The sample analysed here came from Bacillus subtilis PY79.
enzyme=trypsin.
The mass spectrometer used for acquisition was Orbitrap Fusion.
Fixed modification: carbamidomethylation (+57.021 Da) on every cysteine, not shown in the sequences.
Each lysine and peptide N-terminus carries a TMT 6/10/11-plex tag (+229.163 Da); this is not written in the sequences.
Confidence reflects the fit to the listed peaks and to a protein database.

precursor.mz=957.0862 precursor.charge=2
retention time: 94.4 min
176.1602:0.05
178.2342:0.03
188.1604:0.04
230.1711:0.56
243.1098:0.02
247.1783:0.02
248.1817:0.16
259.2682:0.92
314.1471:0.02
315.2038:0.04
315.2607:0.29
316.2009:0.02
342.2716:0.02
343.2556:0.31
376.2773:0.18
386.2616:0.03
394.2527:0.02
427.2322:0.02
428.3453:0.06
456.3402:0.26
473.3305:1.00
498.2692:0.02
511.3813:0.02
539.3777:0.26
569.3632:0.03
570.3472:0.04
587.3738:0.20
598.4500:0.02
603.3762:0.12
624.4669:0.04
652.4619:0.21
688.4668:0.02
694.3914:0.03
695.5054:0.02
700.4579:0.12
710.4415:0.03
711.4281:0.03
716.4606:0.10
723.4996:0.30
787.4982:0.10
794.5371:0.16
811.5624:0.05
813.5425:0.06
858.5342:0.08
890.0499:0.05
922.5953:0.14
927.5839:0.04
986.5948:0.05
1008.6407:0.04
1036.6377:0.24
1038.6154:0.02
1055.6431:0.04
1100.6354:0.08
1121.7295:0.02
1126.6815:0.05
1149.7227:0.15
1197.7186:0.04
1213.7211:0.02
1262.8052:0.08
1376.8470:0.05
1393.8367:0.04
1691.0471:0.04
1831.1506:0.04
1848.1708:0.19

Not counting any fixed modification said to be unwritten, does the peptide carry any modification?
Yes, list oxidation on M3.

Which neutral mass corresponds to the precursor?
1912.158 Da. Working: subtract the proton mass 1.00728 from the m/z, then multiply by 2.

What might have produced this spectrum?
ILM(+15.99)LAAQNILNPK
Probability: 99%

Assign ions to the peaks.
230.1711  tag ion
243.1098  int QN
314.1471  int AQN
315.2607  a1
343.2556  b1
376.2773  y1
427.2322  int AQNI
428.3453  a2
456.3402  b2
473.3305  y2
539.3777  b3-CH4SO
569.3632  y3-H2O
570.3472  y3-NH3
587.3738  y3
603.3762  b3
652.4619  b4-CH4SO
688.4668  a4
700.4579  y4
716.4606  b4
723.4996  b5-CH4SO
787.4982  b5
794.5371  b6-CH4SO
813.5425  y5
858.5342  b6
922.5953  b7-CH4SO
927.5839  y6
986.5948  b7
1036.6377  b8-CH4SO
1038.6154  y7-NH3
1055.6431  y7
1100.6354  b8
1126.6815  y8
1149.7227  b9-CH4SO
1197.7186  y9
1213.7211  b9
1262.8052  b10-CH4SO
1376.8470  b11-CH4SO
1393.8367  y11-CH4SO

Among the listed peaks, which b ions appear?
b1, b2, b3, b4, b5, b6, b7, b8 and b9.

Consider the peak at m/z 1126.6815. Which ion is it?
It is y8 at m/z 1126.6815: the last 8 residues (AQNILNPK), charge 1+.